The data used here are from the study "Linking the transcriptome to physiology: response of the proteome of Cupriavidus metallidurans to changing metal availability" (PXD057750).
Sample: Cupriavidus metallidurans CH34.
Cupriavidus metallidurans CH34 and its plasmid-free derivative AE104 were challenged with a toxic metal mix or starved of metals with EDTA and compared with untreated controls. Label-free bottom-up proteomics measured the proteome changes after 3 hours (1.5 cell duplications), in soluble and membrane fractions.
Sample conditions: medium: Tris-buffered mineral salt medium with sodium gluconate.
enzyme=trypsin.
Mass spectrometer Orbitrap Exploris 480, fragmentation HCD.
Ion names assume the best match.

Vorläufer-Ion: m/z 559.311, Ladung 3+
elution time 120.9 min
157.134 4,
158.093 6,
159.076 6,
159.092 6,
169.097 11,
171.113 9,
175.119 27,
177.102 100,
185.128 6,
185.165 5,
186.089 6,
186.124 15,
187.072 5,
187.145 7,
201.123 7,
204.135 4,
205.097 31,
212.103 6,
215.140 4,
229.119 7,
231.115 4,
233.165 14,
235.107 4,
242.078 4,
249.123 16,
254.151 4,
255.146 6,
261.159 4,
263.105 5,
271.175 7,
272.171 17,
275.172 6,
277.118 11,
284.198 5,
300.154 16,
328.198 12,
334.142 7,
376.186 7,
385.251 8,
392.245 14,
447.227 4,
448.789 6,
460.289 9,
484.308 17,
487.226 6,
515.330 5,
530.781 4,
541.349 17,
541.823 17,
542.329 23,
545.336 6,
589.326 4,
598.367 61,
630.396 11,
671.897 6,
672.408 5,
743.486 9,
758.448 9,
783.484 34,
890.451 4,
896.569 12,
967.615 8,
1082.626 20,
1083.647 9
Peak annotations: y1 +R = 175.119, y2 +P = 272.171, y3 +I = 385.251, y5 +GV = 541.349, y5++ = 271.175, y6 +G = 598.367, y7 +K[Carbamidomethyl] = 783.484, y7++ = 392.245, y8 +I = 896.569, y8++ = 448.789, y9 +A = 967.615, y9++ = 484.308, y10 +D = 1082.626, y10++ = 541.823, y12++ +FI = 671.897, b2 +GF = 205.097, b3 +E = 334.142, y1-NH3 = 158.093, y2-NH3 = 255.146, b9-H2O++ = 530.781, a2 = 177.102, int(AI-CO) = 157.134, int(DA-CO) = 159.076, int(AI) = 185.128, int(DA) = 187.072, int(ID-CO) = 201.123, int(ID) = 229.119, int(FI-CO) = 233.165, int(FE-CO) = 249.123, int(FI) = 261.159, int(FE) = 277.118, int(IDA) = 300.154, int(FID) = 376.186, int(FIDA) = 447.227, y10++ isotope = 542.329
Proposed peptide: GFEFIDAIK[Carbamidomethyl]GGVIPR, favoured, 75%; alternatively another sequence or form, outside chance, 25%